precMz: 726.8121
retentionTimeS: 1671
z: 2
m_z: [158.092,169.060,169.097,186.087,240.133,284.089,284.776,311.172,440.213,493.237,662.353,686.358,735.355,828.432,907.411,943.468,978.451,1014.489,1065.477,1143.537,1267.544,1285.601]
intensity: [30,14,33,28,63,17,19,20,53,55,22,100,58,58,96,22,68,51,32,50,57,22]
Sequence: NADSSAGDLESGSSR
Reliability: strong
Also possible: none close
Modified residues: none
Formula: C54H89N19O28
Calculated monoisotopic mass: 1451.6124 Da
Precursor mass error: -1.9 ppm
Explained intensity: 47%
Bond coverage: 6 of 14
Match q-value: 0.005
Residues whose order the peaks leave open: N1-A2, D3-S4, G7-D8, L9-E10, S11-R15
Peaks accounted for:
| m/z | ion |
|---|---|
| 907.411 | y9 |
| 978.451 | y10 |
| 735.355 | y7 |
| 1267.544 | y13 |
| 493.237 | y5 |
| 1065.477 | y11 |
| 158.092 | a2 |
| 186.087 | b2 |
| 284.089 | b3-NH3 |
| 169.060 | b2-NH3 |

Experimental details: enzyme=trypsin. MS/MS acquired on Q Exactive.